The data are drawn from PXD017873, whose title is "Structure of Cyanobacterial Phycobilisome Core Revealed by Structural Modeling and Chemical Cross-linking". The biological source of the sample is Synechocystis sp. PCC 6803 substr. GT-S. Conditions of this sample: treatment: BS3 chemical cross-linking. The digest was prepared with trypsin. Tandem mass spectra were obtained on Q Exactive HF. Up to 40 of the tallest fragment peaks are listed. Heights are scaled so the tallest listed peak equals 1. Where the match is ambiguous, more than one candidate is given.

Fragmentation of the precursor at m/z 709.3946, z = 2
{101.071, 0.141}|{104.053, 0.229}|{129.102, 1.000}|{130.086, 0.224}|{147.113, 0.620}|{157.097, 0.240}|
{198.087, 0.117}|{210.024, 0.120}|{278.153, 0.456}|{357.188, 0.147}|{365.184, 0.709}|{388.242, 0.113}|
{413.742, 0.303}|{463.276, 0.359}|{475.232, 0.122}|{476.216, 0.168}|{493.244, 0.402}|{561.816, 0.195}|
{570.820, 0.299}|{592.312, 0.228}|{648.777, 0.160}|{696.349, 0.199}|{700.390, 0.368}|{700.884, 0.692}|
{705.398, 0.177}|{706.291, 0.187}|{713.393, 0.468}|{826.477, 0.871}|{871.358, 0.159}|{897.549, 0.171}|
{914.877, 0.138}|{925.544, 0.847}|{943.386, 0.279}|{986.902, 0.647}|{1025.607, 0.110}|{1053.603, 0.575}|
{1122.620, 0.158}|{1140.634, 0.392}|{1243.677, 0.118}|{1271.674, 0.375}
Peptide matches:
1) RAEISGVLVQSMK (prob. 99%)
Calculated mass: 1416.7759 Da
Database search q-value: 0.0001
Protein match: Slr1768 protein (slr1768, P73049)
Observed mass: 1416.775 Da
Order not shown by the fragments: R1-E3, I4-V7
Annotated peaks:
{101.071, 0.141} Imm-Q|{104.053, 0.229} Imm-M|{129.102, 1.000} y1-H2O|{130.086, 0.224} y1-NH3|{147.113, 0.620} y1|{157.097, 0.240} internal GV|
{198.087, 0.117} n/a|{210.024, 0.120} n/a|{278.153, 0.456} y2|{357.188, 0.147} b3|{365.184, 0.709} y3|{388.242, 0.113} n/a|
{413.742, 0.303} b8^2+|{463.276, 0.359} b9^2+|{475.232, 0.122} y4-H2O|{476.216, 0.168} y4-NH3|{493.244, 0.402} y4|{561.816, 0.195} b11-H2O^2+|
{570.820, 0.299} b11^2+|{592.312, 0.228} y5|{648.777, 0.160} n/a|{696.349, 0.199} n/a|{700.390, 0.368} prec-H2O^2+|{700.884, 0.692} prec-NH3^2+|
{705.398, 0.177} y6|{706.291, 0.187} n/a|{713.393, 0.468} b7|{826.477, 0.871} b8|{871.358, 0.159} n/a|{897.549, 0.171} a9|
{914.877, 0.138} n/a|{925.544, 0.847} b9|{943.386, 0.279} n/a|{986.902, 0.647} n/a|{1025.607, 0.110} a10|{1053.603, 0.575} b10|
{1122.620, 0.158} b11-H2O|{1140.634, 0.392} b11|{1243.677, 0.118} y12-H2O|{1271.674, 0.375} b12